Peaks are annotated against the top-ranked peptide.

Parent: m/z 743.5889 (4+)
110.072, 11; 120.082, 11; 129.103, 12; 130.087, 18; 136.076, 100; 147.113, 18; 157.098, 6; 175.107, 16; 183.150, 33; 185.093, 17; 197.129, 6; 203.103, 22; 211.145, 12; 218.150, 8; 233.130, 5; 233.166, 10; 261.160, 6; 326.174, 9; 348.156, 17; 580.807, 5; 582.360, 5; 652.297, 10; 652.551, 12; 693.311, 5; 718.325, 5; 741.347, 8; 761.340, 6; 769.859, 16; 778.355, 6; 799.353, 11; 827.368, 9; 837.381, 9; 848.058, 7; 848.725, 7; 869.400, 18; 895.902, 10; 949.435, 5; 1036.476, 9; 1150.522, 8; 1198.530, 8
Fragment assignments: [(147.113, "y1"), (218.150, "y2"), (949.435, "y8"), (1036.476, "y9"), (1150.522, "y10"), (741.347, "y13^2"), (769.859, "y14^2"), (827.368, "y15^2"), (895.902, "y16^2"), (1198.530, "y21^2"), (799.353, "y21^3"), (869.400, "y23^3"), (652.297, "y23^4"), (718.325, "y25^4"), (203.103, "b2"), (129.103, "y1-H2O"), (130.087, "y1-NH3"), (761.340, "y14-NH3^2"), (185.093, "b2-H2O"), (348.156, "b3-H2O"), (175.107, "a2"), (183.150, "int(PI-CO)"), (211.145, "int(PI)"), (326.174, "int(PID)"), (110.072, "H immonium"), (120.082, "F immonium"), (136.076, "Y immonium"), (652.551, "y23^4 isotope")]
Top candidate: TTYPIDETM[+15.9949]IHN[+0.9840]GPPHNSNFGYSYAK
Estimated confidence: 0.90
PTMs: oxidation on M9 and deamidation on N12 | Calculated monoisotopic mass: 2970.3130 Da | Precursor mass error: +4.5 ppm | Intensity explained: 85% | Bonds covered: 13 of 25 | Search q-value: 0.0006 | Organism: Homo sapiens | Precursor neutral mass: 2970.326 Da

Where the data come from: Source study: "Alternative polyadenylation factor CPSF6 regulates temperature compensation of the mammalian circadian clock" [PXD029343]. Origin (species): Homo sapiens. Conditions of this sample: strain: U-2 OS; material: cells. The protein sample was treated with trypsin for digestion. The peptide ions were fragmented by HCD; the mass spectrometer was Q Exactive HF.